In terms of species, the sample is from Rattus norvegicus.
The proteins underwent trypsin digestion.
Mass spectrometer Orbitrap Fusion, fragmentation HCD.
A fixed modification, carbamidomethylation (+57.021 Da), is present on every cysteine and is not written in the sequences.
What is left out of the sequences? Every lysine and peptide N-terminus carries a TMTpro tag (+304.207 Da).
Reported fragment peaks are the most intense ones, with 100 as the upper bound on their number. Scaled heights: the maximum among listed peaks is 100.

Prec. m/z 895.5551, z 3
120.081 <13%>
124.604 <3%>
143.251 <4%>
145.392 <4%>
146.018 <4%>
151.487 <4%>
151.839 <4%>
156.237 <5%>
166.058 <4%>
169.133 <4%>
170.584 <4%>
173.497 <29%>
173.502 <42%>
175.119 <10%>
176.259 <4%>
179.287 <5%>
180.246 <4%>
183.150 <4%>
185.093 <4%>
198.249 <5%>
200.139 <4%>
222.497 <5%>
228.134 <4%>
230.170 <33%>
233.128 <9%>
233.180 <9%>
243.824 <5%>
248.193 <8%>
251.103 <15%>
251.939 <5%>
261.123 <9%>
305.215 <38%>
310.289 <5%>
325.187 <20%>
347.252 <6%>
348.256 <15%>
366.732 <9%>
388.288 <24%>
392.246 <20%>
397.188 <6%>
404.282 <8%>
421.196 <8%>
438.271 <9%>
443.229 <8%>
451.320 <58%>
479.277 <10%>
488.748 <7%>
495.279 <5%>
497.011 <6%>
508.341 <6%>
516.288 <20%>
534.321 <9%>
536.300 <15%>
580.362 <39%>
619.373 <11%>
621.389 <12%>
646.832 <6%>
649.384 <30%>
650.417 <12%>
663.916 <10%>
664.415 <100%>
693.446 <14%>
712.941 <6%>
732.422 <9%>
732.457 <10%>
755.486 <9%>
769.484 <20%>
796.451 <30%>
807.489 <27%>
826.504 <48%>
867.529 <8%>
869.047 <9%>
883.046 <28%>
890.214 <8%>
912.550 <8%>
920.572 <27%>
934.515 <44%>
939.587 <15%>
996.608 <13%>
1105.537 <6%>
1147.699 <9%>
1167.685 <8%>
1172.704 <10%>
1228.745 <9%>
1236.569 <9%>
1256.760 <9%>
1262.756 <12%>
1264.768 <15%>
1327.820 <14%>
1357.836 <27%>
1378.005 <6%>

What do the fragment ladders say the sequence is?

The precursor at m/z 895.5551 with charge 3+ has a neutral mass of 2683.643 Da.

y ions: C-terminus first, starting mass water plus a proton (19.018):
y1 451.320: +432.302 = K(+304.21)
y2 580.362: +129.042 = E
y3 693.446: +113.084 = L/I
y4 807.489: +114.043 = N
y5 920.572: +113.083 = L/I
y7 1147.699: +227.127 = a mass that would fit A + R, or L/I + N, or Q + V
y9 1357.836: +210.137 = a mass that would fit L/I + P
From the last y ion up to MH+: 1326.81 = a gap, not read here

b ladder as read from the N-terminus, with a proton (1.007) as the base:
b1 392.246: +391.239 = S with the terminal +304.21
b2 479.277: +87.031 = S
b3 536.300: +57.023 = G
b4 649.384: +113.084 = L/I
b5 796.451: +147.067 = F
b7 1327.820: +531.369 = a mass that would fit K(+304.21) + V

Partial sequence: SSGLF[531.369][210.137][227.127]LNLEK. Read L as L or I.

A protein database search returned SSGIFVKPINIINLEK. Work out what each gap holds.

- VK(+304.21): calculated 531.371, observed 531.369
- PI: calculated 210.137, observed 210.137
- NI: calculated 227.127, observed 227.127
The peptide's calculated mass is 2683.646 Da.

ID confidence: 99%
Fragment ions: 664.415 = b7 2+, 451.320 = y1, 826.504 = b10 2+, 580.362 = y2, 305.215 = whole tag, 649.384 = b4, 796.451 = b5, 883.046 = b11 2+, 1357.836 = y9, 920.572 = y5, 807.489 = y4, 769.484 = b9 2+, 392.246 = b1, 325.187 = int PIN, 536.300 = b3, 939.587 = b12 2+, 693.446 = y3, 1327.820 = b7, 120.081 = F immonium, 996.608 = b13 2+, 621.389 = a4, 479.277 = b2, 438.271 = int PINI, 1147.699 = y7, 712.941 = b8 2+, 200.139 = int IN-CO, 228.134 = int IN